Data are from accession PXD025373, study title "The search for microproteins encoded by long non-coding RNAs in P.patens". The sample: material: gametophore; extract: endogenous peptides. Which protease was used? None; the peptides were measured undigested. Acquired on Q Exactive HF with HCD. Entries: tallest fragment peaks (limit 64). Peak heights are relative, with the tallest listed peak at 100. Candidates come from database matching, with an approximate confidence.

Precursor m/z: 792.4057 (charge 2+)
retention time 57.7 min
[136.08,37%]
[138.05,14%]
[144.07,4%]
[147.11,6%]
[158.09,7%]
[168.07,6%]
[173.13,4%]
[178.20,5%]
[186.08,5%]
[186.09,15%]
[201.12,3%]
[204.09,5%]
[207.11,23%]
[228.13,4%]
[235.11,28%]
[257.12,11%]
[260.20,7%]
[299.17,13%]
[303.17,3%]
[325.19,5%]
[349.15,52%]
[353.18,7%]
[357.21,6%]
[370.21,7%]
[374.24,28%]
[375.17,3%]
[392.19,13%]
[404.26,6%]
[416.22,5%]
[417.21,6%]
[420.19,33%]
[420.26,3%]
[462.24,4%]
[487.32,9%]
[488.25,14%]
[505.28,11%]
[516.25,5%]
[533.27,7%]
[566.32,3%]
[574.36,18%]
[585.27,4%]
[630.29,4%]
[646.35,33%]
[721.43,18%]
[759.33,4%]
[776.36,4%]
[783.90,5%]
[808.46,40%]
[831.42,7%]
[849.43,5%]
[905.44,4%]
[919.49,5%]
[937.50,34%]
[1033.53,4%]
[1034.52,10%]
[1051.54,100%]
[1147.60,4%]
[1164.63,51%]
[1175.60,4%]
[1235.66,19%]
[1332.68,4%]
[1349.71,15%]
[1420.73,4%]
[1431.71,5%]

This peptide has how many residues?
The peptide is 14 residues long.

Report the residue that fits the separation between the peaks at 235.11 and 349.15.
A gap of 114.04 fits asparagine (N), residue mass 114.04.

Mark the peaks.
{"1051.54": "y9", "349.15": "b3", "1164.63": "y10", "808.46": "y7", "136.08": "immonium Y", "937.50": "y8", "420.19": "b4", "374.24": "y3", "235.11": "b2", "207.11": "a2", "1235.66": "y11", "574.36": "y5", "721.43": "y6", "186.09": "internal AN", "1349.71": "y12", "392.19": "a4", "299.17": "internal NAL", "257.12": "internal ANA", "505.28": "a5", "1034.52": "y9-NH3", "487.32": "y4", "158.09": "internal AN-CO", "370.21": "internal ANAL", "533.27": "b5", "260.20": "y2", "147.11": "y1", "357.21": "y3-NH3", "783.90": "parent-NH3++", "516.25": "b5-NH3", "919.49": "y8-H2O", "1033.53": "y9-H2O", "1147.60": "y10-NH3", "173.13": "internal SI-CO", "759.33": "b7-NH3", "228.13": "internal LN", "462.24": "internal FSIN", "1332.68": "y12-NH3", "630.29": "b6-NH3", "1420.73": "y13", "776.36": "b7", "201.12": "internal SI"}

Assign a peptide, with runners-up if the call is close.
1. YANALNESFSINLK: 0.99

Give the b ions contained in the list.
b2, b3, b4, b5 and b7.